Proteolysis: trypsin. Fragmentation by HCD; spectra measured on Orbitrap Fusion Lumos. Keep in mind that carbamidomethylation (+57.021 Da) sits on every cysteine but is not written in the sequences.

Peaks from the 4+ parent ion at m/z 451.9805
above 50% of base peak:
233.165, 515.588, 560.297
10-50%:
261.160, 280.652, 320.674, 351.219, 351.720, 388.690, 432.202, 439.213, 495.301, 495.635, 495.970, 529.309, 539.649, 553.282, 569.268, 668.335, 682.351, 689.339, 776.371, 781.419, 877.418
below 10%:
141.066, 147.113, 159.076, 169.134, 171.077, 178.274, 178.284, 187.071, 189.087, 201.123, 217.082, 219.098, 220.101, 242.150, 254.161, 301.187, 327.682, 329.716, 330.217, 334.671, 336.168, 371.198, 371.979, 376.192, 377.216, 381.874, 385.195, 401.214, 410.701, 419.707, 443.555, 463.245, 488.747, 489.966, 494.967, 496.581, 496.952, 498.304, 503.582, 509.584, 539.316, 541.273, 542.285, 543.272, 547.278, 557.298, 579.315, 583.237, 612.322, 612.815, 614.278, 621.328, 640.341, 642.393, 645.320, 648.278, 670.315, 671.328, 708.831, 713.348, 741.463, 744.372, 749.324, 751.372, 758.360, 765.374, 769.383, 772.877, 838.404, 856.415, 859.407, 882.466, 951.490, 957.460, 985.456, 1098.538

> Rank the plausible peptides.
1) FLGPREEVTSEPRCK: almost certain

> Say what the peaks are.
y1	147.113
y3	463.245
y4	560.297
y4 2+	280.652
y5	689.339
y6	776.371
y6 2+	388.690
y7	877.418
y7 2+	439.213
y8 2+	488.747
y12 2+	744.372
y12 3+	496.581
y13 2+	772.877
y13 3+	515.588
y14 3+	553.282
b2	261.160
y4-H2O	542.285
y4-NH3	543.272
y5-H2O	671.328
y5-H2O 2+	336.168
y6-H2O	758.360
y7-H2O	859.407
a2	233.165
internal-TS-H2O	171.077
internal-TS	189.087
internal-VT	201.123
internal-SE	217.082
internal-PR	254.161

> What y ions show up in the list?
y1, y3, y4, y5, y6, y7, y8, y12, y13 and y14.